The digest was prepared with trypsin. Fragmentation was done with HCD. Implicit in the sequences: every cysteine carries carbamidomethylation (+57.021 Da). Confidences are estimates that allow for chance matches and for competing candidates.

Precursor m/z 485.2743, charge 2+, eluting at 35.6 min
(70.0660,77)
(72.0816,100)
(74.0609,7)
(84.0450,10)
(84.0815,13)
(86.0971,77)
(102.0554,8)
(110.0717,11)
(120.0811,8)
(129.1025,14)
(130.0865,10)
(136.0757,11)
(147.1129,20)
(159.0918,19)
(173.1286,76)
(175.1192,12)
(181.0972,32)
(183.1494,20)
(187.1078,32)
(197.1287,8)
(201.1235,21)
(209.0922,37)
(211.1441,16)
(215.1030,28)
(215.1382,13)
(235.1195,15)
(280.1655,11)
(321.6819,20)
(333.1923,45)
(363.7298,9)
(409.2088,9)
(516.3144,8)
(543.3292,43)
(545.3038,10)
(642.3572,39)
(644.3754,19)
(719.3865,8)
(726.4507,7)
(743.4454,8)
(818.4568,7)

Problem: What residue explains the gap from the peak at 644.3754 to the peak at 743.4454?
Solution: Peak-to-peak difference 99.0700; matches valine (V), residue mass 99.0684.

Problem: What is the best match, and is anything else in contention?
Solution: EPVTPIWK, 0.99

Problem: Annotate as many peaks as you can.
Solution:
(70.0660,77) Imm-P
(72.0816,100) Imm-V
(74.0609,7) Imm-T
(84.0450,10) Imm-E-H2O
(84.0815,13) Imm-K-NH3
(86.0971,77) Imm-L/I
(102.0554,8) a1
(110.0717,11) ?
(120.0811,8) ?
(129.1025,14) y1-H2O
(130.0865,10) y1-NH3
(136.0757,11) ?
(147.1129,20) y1
(159.0918,19) Imm-W
(173.1286,76) int. VT-CO
(175.1192,12) ?
(181.0972,32) ?
(183.1494,20) int. PI-CO
(187.1078,32) ?
(197.1287,8) int. PV
(201.1235,21) int. VT
(209.0922,37) b2-H2O
(211.1441,16) int. PI
(215.1030,28) ?
(215.1382,13) ?
(235.1195,15) ?
(280.1655,11) ?
(321.6819,20) ?
(333.1923,45) y2
(363.7298,9) ?
(409.2088,9) b4-H2O
(516.3144,8) ?
(543.3292,43) y4
(545.3038,10) ?
(642.3572,39) ?
(644.3754,19) y5
(719.3865,8) ?
(726.4507,7) ?
(743.4454,8) y6
(818.4568,7) ?

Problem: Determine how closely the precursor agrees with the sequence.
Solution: The mass error is +1.0 ppm, as the calculated m/z is 485.2738.